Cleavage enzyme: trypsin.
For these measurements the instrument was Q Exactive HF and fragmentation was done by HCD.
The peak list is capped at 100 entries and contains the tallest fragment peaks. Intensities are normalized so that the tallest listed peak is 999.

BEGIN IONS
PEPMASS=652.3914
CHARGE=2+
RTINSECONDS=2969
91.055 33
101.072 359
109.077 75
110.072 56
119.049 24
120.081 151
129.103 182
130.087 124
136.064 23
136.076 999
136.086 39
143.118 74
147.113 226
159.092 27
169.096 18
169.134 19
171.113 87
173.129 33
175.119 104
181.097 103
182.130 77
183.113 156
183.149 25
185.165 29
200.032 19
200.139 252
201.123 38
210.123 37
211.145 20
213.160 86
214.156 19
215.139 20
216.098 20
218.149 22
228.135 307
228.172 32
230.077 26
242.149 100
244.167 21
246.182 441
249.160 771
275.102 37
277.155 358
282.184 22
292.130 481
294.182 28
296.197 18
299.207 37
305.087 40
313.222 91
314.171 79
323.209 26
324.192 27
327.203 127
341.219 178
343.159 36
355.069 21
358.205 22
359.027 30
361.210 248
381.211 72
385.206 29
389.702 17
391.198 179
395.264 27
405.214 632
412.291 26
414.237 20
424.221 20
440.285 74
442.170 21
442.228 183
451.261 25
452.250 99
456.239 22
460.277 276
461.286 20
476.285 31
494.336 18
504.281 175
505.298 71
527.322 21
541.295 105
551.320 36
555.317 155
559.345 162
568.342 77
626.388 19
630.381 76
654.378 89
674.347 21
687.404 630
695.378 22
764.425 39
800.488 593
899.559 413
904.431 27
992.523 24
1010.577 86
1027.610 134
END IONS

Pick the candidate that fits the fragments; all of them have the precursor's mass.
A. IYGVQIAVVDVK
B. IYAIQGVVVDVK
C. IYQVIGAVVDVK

IYQVIGAVVDVK, labeled C. In terms of matched b and y ions, the counts are 8 for A, 7 for B and 13 for C.

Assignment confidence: 90%
Identified fragments:
101.072,imm. Q
129.103,y1-H2O+
130.087,y1-NH3+
136.076,imm. Y
143.118,int. IG-CO
147.113,y1+
171.113,int. IG
185.165,int. VI-CO
200.139,int. QV-CO
213.160,int. VI
228.135,int. QV
228.172,y2-H2O+
242.149,int. IGA
246.182,y2+
249.160,a2+
277.155,b2+
292.130,int. YQ
314.171,int. VVD
327.203,int. GAVV
341.219,int. QVI
361.210,y3+
385.206,int. AVVD
391.198,int. YQV
405.214,b3+
460.277,y4+
476.285,a4+
504.281,b4+
559.345,y5+
630.381,y6+
687.404,y7+
800.488,y8+
899.559,y9+
1027.610,y10+